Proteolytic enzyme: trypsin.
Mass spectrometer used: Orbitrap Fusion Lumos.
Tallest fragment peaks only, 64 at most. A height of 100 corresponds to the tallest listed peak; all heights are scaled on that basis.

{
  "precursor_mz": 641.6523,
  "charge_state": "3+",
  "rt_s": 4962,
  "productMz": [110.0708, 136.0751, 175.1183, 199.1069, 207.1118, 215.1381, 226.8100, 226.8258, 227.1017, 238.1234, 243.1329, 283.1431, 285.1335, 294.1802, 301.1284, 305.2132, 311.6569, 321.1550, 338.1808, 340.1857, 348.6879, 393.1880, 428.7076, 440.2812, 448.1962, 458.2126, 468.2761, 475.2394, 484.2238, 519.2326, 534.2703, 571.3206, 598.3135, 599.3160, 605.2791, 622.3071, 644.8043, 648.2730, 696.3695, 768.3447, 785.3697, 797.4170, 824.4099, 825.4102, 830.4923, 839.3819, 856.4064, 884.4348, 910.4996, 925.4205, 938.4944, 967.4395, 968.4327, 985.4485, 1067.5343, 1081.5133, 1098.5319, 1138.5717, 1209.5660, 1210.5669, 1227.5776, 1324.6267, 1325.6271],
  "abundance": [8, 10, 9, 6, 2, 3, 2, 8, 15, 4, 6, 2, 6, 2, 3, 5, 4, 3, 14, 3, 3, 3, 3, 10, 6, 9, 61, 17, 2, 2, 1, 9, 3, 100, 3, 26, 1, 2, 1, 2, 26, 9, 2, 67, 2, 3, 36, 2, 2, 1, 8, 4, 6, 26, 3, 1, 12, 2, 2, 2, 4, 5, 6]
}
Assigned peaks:
- b2, 599.3160
- b4, 825.4102
- b1, 468.2761
- y6, 856.4064
- y5, 785.3697
- y7, 985.4485
- y4, 622.3071
- y3, 475.2394
- int. PE, 227.1017
- y2, 338.1808
- y8, 1098.5319
- immonium Y, 136.0751
- a1, 440.2812
- a4, 797.4170
- y1, 175.1183
- y3-NH3, 458.2126
- a2, 571.3206
- b5, 938.4944
- immonium H, 110.0708
- int. PE-CO, 199.1069
- y10 13C, 1325.6271
- int. YFH, 448.1962
- int. EL, 243.1329
- int. FH, 285.1335
- tag ion, 305.2132
- y10, 1324.6267
- y7-H2O, 967.4395
- y3^2, 238.1234
- y9, 1227.5776
- y4^2, 311.6569
- int. PEL, 340.1857
- y6-NH3, 839.3819
- int. EL-CO, 215.1381
- y4-NH3, 605.2791
- int. HY, 301.1284
- b6, 1067.5343
- y6^2, 428.7076
- y2-NH3, 321.1550
- y5^2, 393.1880
- y9-H2O 13C, 1210.5669
- y7-H2O^2, 484.2238
- b7, 1138.5717
- int. AYFH, 519.2326
- y9-H2O, 1209.5660
- y5-NH3, 768.3447
- a5, 910.4996
- b3, 696.3695
- y8-NH3, 1081.5133
Matches:
#1 [TMTpro]-YMPELEAYFHYR: 99%
Mods: a TMTpro tag on the N-terminus
Chemical formula: C85[13C]7H128N18[15N]2O23S
Theoretical neutral mass: 1921.9357 Da
Bond coverage: 11 of 11
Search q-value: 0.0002
Order not fixed by the main ion series: none